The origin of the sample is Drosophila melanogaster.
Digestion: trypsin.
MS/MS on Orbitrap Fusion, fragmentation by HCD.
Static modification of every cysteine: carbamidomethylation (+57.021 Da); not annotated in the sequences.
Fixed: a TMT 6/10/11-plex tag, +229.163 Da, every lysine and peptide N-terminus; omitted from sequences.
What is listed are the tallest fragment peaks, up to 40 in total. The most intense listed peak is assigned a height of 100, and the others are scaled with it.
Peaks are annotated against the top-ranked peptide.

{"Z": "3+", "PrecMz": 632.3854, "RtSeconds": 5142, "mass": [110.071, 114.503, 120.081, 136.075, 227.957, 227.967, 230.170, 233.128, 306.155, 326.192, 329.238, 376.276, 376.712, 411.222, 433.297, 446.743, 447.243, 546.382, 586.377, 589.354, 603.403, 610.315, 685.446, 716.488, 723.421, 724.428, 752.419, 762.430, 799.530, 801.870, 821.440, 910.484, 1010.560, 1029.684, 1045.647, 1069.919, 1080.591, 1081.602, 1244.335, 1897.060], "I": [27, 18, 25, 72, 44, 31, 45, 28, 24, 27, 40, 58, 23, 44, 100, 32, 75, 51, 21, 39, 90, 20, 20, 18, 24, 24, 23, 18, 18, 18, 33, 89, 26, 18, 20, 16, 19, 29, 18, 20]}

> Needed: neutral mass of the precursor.
Computed: 1894.134 Da. Method: (m/z − 1.00728) × 3.

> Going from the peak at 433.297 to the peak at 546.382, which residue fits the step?
The gap amounts to 113.085; the matching residue is leucine or isoleucine (L/I) at residue mass 113.084.

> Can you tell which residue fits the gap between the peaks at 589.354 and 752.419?
The residue mass of tyrosine (Y) is 163.063, which matches the gap of 163.065.

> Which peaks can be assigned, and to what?
376.276	y1 +K
433.297	y2 +G
546.382	y3 +L
603.403	y4 +G
716.488	y5 +I
329.238	b1 +V
589.354	b3 +PY
752.419	b4 +Y
910.484	b6 +SA
1080.591	b8 +VA
586.377	y4-NH3
821.440	b5-H2O
136.075	imm Y
230.170	intact tag

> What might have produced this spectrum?
1) VPYYSAVAVIGLGK (secure, 99%)

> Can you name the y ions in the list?
y1, y2, y3, y4 and y5.

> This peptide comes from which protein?
Cytosol aminopeptidase (S-Lap2, Q9VSM7), residues 113 to 126.

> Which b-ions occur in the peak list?
b1, b3, b4, b6 and b8.

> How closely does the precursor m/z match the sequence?
m/z (calc) = 632.3851; error = +0.5 ppm.